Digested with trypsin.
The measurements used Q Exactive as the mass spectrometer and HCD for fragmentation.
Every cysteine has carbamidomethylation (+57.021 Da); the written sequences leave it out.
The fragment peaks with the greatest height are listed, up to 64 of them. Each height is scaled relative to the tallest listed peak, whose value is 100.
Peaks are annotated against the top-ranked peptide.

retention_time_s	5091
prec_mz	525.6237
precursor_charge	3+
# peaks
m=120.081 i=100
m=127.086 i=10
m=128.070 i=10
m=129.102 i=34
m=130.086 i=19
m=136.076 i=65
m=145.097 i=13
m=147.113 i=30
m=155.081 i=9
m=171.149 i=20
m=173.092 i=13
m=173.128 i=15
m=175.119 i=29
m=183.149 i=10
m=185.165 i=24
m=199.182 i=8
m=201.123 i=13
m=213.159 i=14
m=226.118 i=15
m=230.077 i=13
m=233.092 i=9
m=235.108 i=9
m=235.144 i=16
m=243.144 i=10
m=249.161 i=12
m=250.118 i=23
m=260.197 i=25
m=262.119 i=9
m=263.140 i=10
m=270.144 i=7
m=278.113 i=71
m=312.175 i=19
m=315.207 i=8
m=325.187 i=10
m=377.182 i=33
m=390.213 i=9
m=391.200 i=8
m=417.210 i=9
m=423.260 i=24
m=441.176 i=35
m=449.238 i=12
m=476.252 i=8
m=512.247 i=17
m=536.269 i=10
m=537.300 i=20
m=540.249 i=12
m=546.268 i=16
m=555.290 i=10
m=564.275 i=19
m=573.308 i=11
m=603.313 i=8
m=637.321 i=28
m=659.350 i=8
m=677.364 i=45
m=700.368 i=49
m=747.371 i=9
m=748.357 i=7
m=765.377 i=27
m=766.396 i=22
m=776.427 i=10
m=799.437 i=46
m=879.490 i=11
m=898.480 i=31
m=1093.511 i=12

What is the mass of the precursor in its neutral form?
In daltons, 1573.849, from (m/z − 1.00728) × 3.

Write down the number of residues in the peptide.
Number of residues: 13.

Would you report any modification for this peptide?
The answer is no.

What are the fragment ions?
120.081 is F immonium, 129.102 is y1-18, 130.086 is y1-17, 136.076 is Y immonium, 147.113 is y1, 173.128 is int SI-28, 201.123 is int SI, 226.118 is b2-17, 235.108 is int FS, 235.144 is int VY-28, 243.144 is b2, 250.118 is int YN-28, 260.197 is y2, 263.140 is int VY, 278.113 is int YN, 377.182 is int VYN, 390.213 is b3, 391.200 is int NYI, 423.260 is y3, 441.176 is int YNY, 476.252 is int VVYN, 537.300 is y4, 540.249 is int VYNY, 546.268 is b5-18, 564.275 is b5, 659.350 is b6-18, 677.364 is b6, 700.368 is y5, 776.427 is b7, 799.437 is y6

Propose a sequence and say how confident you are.
1. NKFSSIVVYNYIK	very strong, 99%
Probably co-isolated: VLENFISSLDNVQTSHHR [z=4] - 175.119 is y1, 213.159 is b2, 312.175 is y2, 449.238 is y3, 536.269 is y4, 603.313 is b5, 637.321 is y5, 765.377 is y6, 1093.511 is y9